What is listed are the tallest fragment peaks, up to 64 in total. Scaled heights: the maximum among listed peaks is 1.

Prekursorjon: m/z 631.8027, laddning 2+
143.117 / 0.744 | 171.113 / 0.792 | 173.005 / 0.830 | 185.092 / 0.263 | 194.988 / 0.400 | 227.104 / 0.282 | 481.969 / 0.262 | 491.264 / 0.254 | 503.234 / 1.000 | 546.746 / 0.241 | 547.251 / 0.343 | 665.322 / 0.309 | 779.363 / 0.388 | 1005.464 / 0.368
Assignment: GISPENSSTGSAR (90%)
Monoisotopic mass: 1261.5899 Da
Precursor error: +0.8 ppm
Explained intensity: 72%
Bond coverage: 5 of 12
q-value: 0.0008
From protein: Methyltransferase type 11 domain-containing protein (THAPSDRAFT_20797, B8BQQ3)
Labelled peaks:
ion	m/z
y(10)^2+	503.234
b(2)	171.113
a(2)	143.117
y(8)	779.363
y(10)	1005.464
y(7)	665.322
int(PE)	227.104
int(SP)	185.092
y(5)	491.264
y(11)^2+	546.746

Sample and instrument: Sample conditions: organism: Thalassiosira pseudonana; strain: CCMP1335; material: whole cells; treatment: zinc added (no cobalt); time: log phase; medium: EDTA-buffered trace metal seawater medium. The protease used was trypsin. Tandem mass spectra were obtained on Q Exactive.